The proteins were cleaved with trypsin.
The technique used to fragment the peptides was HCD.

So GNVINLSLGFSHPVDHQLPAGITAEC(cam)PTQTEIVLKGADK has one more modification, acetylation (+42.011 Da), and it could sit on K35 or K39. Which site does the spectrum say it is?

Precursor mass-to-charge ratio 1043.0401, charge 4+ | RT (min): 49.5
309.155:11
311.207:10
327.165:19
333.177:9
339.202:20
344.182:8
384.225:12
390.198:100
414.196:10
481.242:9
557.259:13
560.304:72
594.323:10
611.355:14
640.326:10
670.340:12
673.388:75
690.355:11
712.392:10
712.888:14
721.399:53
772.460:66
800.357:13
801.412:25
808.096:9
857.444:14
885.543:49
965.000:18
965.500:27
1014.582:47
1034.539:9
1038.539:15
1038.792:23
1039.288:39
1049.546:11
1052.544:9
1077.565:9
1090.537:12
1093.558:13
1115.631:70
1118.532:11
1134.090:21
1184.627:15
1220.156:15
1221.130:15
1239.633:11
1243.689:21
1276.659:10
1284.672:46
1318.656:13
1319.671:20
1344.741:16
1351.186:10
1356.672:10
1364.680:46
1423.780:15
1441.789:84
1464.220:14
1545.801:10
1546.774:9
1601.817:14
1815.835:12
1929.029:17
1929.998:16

With the modification on K35 there is a fit to y3 at 333.177 and y4 at 390.198; with it on K39 there is not. The answer is K35, corresponding to GNVINLSLGFSHPVDHQLPAGITAEC(cam)PTQTEIVLK(ac)GADK.

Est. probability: 0.90
Assignments:
390.198,y4
1441.789,y13
673.388,y6
560.304,y5
1115.631,y10
772.460,y7
721.399,y13²⁺
885.543,y8
1014.582,y9
1364.680,b26²⁺
1284.672,b25²⁺
965.500,b18²⁺ isotope
801.412,y14²⁺
1038.792,p-NH3⁴⁺
1134.090,b22²⁺
1243.689,y11
339.202,internal-QLP
1319.671,b13-NH3
327.165,internal-PTQ
965.000,b18²⁺
1344.741,y12
1184.627,b23²⁺
1423.780,y13-H2O
1220.156,b24²⁺
1038.539,p-H2O⁴⁺
712.888,y13-NH3²⁺
611.355,b6
1601.817,y14
557.259,internal-PTQTE
384.225,b4
670.340,internal-PTQTEI
1239.633,b12
309.155,internal-PTQ-H2O
690.355,internal-PVDHQL
594.323,b6-NH3
414.196,internal-K(ac)GAD
712.392,y13-H2O²⁺
333.177,y3
481.242,b5-NH3
1077.565,b21²⁺
344.182,internal-TEI